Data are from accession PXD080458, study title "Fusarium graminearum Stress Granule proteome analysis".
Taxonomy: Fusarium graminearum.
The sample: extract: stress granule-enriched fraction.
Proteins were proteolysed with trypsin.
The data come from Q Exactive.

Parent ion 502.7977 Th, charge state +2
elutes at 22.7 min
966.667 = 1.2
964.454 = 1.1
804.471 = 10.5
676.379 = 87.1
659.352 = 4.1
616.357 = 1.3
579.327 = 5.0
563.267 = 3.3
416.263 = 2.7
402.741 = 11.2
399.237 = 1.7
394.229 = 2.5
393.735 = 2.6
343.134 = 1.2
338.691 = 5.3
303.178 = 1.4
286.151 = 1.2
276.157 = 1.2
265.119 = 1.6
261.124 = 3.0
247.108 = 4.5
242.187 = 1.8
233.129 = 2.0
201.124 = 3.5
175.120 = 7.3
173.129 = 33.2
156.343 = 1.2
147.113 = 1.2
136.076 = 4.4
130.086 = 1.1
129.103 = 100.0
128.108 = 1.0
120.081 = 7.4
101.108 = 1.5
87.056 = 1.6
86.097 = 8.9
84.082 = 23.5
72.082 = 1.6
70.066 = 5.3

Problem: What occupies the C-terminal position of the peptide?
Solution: Arginine, R.

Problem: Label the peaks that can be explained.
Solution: [(175.120, "y1"), (303.178, "y2"), (416.263, "y3"), (579.327, "y4"), (676.379, "y5"), (338.691, "y5 2+"), (804.471, "y6"), (402.741, "y6 2+"), (201.124, "b2"), (286.151, "y2-NH3"), (399.237, "y3-NH3"), (659.352, "y5-NH3"), (394.229, "y6-NH3 2+"), (173.129, "a2"), (233.129, "int PY-CO"), (242.187, "int IK"), (261.124, "int PY"), (70.066, "Imm-P"), (84.082, "Imm-K-NH3"), (86.097, "Imm-L/I"), (101.108, "Imm-K"), (136.076, "Imm-Y")]

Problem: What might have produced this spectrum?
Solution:
#1 SIKPYLQR, probability 99%